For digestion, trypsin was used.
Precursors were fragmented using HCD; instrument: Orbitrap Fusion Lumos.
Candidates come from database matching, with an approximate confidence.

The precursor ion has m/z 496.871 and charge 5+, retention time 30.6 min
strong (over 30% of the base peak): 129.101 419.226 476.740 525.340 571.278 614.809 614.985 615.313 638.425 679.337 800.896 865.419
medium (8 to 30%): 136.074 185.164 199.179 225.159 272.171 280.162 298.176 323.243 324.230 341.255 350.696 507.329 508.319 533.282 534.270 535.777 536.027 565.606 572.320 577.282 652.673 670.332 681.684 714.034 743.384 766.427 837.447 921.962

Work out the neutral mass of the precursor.
The expression (m/z − 1.00728) × 5 evaluates to 2479.319 Da.

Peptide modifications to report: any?
No reportable modification.

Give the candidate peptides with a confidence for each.
KLVPSLLEDKEYLDHQSGRPR (99%)

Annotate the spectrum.
immonium Y 136.074; b2-NH3 225.159; y2 272.171; int(PSL) 298.176; b3-H2O 323.243; b3-NH3 324.230; b3 341.255; y6²⁺ 350.696; y7²⁺ 419.226; y8²⁺ 476.740; b5-H2O 507.329; b5-NH3 508.319; b5 525.340; y9²⁺ 533.282; y13³⁺ 534.270; y5 572.320; y14³⁺ 577.282; y10²⁺ 614.809; y15³⁺ 614.985; y10²⁺ 13C 615.313; b6 638.425; y16³⁺ 652.673; y11-H2O²⁺ 670.332; y11²⁺ 679.337; y17³⁺ 681.684; y18³⁺ 714.034; y12²⁺ 743.384; y13²⁺ 800.896; y7 837.447; y14²⁺ 865.419; y15²⁺ 921.962

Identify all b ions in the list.
b3, b5 and b6.